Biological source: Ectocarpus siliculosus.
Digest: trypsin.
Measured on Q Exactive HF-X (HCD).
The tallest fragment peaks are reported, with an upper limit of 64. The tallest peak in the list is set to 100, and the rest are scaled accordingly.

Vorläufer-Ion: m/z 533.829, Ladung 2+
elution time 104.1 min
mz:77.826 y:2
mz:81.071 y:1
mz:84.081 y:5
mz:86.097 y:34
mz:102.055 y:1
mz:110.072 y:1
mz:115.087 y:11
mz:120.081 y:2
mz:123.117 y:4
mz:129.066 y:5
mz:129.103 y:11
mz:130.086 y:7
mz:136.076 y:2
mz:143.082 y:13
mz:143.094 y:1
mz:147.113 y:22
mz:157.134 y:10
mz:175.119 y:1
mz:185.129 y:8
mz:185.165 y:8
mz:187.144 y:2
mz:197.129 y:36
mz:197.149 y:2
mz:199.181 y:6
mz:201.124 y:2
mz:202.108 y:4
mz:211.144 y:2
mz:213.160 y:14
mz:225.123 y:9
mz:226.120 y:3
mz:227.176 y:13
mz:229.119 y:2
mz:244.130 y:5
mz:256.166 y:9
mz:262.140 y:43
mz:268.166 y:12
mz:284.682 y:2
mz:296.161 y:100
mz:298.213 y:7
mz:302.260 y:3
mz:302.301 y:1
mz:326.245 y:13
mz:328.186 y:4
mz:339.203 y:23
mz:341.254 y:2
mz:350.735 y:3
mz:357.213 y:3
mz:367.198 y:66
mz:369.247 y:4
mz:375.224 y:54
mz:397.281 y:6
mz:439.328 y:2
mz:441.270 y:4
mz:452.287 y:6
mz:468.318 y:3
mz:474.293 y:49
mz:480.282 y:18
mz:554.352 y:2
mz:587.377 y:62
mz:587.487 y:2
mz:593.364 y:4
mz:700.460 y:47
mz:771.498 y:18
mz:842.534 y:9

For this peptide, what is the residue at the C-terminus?
K (lysine).

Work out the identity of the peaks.
147.113 y1 | 262.140 y2 | 375.224 y3 | 474.293 y4 | 587.377 y5 | 700.460 y6 | 350.735 y6^2 | 771.498 y7 | 842.534 y8 | 225.123 b2 | 296.161 b3 | 367.198 b4 | 480.282 b5 | 593.364 b6 | 129.103 y1-H2O | 130.086 y1-NH3 | 244.130 y2-H2O | 357.213 y3-H2O | 197.129 a2 | 268.166 a3 | 339.203 a4 | 452.287 a5 | 115.087 int(AA-CO) | 143.082 int(AA) | 157.134 int(IA-CO) | 185.129 int(IA) | 185.165 int(LV-CO) | 199.181 int(LL-CO) | 201.124 int(LD-CO) | 213.160 int(LV) | 227.176 int(LL) | 229.119 int(LD) | 256.166 int(IAA) | 298.213 int(ALL) | 326.245 int(LLV) | 328.186 int(VLD) | 397.281 int(ALLV) | 439.328 int(LLVL) | 441.270 int(LVLD) | 84.081 immonium K-NH3 | 86.097 immonium L/I

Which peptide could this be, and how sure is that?
[Gln->pyro-Glu]-QIAALLVLDK (0.99)

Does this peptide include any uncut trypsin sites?
There are none.

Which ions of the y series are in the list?
y1, y2, y3, y4, y5, y6, y7 and y8.

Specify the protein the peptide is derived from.
CbbX protein (cbbX, D8LPQ0), residues 155 to 164.